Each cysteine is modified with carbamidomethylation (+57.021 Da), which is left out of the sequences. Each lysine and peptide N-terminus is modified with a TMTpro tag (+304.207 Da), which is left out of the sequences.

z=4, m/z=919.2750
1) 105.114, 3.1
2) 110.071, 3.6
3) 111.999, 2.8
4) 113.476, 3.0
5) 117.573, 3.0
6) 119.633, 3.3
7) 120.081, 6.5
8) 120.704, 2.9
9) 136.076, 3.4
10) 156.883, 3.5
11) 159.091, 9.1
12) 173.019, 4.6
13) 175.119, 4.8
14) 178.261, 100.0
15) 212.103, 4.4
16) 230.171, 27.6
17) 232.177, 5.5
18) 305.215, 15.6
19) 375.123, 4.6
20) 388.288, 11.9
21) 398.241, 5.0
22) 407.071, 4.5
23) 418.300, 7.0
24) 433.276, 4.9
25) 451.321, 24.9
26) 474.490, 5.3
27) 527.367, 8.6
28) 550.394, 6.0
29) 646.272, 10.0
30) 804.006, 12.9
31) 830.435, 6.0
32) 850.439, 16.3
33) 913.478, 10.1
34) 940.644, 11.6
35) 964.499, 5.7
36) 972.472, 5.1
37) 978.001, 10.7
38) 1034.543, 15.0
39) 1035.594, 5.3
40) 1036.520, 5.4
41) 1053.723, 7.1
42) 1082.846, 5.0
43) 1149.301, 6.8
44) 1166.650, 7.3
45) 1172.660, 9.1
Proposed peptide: QCTGVWNQKDELPIEVDLGKK
Estimated probability: 0.90
Modified residues: only the fixed ones; Elemental formula: C139[13C]28H273N33[15N]8O47S; Share of listed intensity explained: 35%; Backbone bonds with an ion: 9 of 20; Precursor neutral mass: 3673.071 Da; Residues whose order the peaks leave open: C2-V5, N7-D10, P13-D17, G19-K20
Explained peaks:
  451.32 y1
  850.44 b5
  305.22 intact tag
  1034.54 b12^2
  804.01 y9^2
  940.64 y3
  978.00 b11^2
  913.48 b10^2
  159.09 immonium W
  527.37 y4^2
  1053.72 y4
  1036.52 b6
  433.28 b1

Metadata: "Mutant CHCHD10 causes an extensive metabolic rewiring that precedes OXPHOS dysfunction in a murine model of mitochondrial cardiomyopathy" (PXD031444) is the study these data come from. Taxonomy: Mus musculus. Proteins were proteolysed with trypsin. Spectra from Orbitrap Fusion Lumos, fragmentation method HCD.